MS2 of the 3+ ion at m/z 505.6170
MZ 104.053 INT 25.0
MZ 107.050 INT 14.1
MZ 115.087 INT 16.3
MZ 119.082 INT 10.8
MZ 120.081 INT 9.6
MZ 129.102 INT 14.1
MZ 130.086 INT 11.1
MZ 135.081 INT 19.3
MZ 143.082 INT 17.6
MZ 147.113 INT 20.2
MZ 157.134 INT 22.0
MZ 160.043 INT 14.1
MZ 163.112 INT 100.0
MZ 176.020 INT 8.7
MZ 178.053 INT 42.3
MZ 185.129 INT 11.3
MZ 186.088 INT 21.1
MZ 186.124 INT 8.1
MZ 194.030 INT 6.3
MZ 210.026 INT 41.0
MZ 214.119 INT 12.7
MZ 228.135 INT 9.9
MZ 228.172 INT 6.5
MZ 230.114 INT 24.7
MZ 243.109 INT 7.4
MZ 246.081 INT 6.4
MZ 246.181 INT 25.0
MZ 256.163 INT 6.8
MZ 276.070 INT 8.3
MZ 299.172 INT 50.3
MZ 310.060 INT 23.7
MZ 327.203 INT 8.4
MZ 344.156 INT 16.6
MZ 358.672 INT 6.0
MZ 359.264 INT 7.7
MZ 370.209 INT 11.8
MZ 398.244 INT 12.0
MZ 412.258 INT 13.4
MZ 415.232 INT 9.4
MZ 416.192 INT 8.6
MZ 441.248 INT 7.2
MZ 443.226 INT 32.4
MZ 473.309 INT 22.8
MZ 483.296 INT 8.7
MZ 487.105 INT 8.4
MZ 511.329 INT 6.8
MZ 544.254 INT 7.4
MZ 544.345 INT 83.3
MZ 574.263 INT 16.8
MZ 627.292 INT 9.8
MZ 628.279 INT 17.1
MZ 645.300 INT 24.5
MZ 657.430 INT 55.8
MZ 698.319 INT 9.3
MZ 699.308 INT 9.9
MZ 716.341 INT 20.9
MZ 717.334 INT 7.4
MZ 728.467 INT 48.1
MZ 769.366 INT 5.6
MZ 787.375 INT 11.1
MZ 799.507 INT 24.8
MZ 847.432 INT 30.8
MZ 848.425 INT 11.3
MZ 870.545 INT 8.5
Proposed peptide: TQNVMAAAAIANIVK (confidence 99%)
PTMs: none | Calculated monoisotopic mass: 1513.8286 Da | Precursor mass error: +0.3 ppm | Cleavages seen: 13 of 14 | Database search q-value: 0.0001
Ions assigned:
147.113 → y1+
246.181 → y2+
359.264 → y3+
473.309 → y4+
544.345 → y5+
657.430 → y6+
728.467 → y7+
799.507 → y8+
870.545 → y9+
230.114 → b2+
344.156 → b3+
443.226 → b4+
574.263 → b5+
645.300 → b6+
716.341 → b7+
787.375 → b8+
129.102 → y1-H2O+
130.086 → y1-NH3+
228.172 → y2-H2O+
627.292 → b6-H2O+
628.279 → b6-NH3+
699.308 → b7-NH3+
769.366 → b8-H2O+
415.232 → a4+
115.087 → int AA-CO
143.082 → int AA
157.134 → int AI-CO
185.129 → int AI
186.088 → int AN
186.124 → int NV-CO
214.119 → int NV
228.135 → int NI
243.109 → int QN
256.163 → int AAI
299.172 → int IAN
327.203 → int NIV
370.209 → int AIAN
412.258 → int IANI
104.053 → Imm-M

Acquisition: For digestion, trypsin was used. Instrument = Q Exactive; fragmentation = HCD.